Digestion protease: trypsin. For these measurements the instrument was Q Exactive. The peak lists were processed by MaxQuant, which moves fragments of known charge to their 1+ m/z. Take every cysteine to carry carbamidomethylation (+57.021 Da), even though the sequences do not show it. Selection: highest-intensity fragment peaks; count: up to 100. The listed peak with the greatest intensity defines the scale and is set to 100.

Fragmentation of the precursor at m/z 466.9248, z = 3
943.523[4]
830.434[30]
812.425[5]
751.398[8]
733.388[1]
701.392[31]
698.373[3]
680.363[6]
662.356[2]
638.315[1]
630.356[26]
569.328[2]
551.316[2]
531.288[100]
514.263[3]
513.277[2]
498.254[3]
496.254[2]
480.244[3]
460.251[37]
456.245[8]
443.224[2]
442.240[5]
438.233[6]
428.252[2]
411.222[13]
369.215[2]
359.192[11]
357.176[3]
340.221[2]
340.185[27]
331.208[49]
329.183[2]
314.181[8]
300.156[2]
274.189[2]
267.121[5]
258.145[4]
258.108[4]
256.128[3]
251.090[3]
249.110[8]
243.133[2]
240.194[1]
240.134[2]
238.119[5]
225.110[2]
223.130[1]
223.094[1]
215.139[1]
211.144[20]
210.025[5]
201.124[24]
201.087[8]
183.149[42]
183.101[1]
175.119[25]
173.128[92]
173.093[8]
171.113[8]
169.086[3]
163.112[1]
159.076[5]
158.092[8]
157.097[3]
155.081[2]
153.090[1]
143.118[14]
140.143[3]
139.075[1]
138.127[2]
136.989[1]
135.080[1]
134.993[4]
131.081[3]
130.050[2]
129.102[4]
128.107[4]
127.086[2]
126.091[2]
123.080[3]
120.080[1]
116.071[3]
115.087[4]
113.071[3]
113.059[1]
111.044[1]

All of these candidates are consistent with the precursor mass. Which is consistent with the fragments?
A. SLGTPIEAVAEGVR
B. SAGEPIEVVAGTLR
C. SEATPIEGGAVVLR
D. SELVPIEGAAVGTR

Best fit: A

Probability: 99%
Marked peaks:
  531.288 y(5)
  173.128 a(2)
  331.208 y(3)
  183.149 internal-PI-28
  460.251 y(4)
  701.392 y(7)
  830.434 y(8)
  340.185 internal-PIE
  630.356 y(6)
  175.119 y(1)
  201.124 b(2)
  211.144 internal-PI
  143.118 internal-LG-28
  411.222 internal-PIEA
  359.192 b(4)
  158.092 y(1)-17
  201.087 internal-EA
  171.113 internal-LG
  173.093 internal-EA-28
  314.181 y(3)-17
  456.245 b(5)
  751.398 b(8)-18
  680.363 b(7)-18
  438.233 b(5)-18
  238.119 internal-GTP-18
  812.425 y(8)-18
  159.076 internal-GT
  442.240 y(4)-18
  258.108 internal-AEG
  129.102 internal-GV-28
  258.145 b(3)
  943.523 y(9)
  514.263 y(5)-17
  256.128 internal-GTP
  357.176 internal-VAEG
  131.081 internal-GT-28
  698.373 b(7)
  157.097 internal-GV
  274.189 y(2)
  443.224 y(4)-17
  240.134 b(3)-18
  551.316 b(6)-18
  569.328 b(6)
  300.156 internal-EAV
  369.215 internal-LGTP
  428.252 a(5)
  243.133 internal-IE
  513.277 y(5)-18
  215.139 internal-IE-28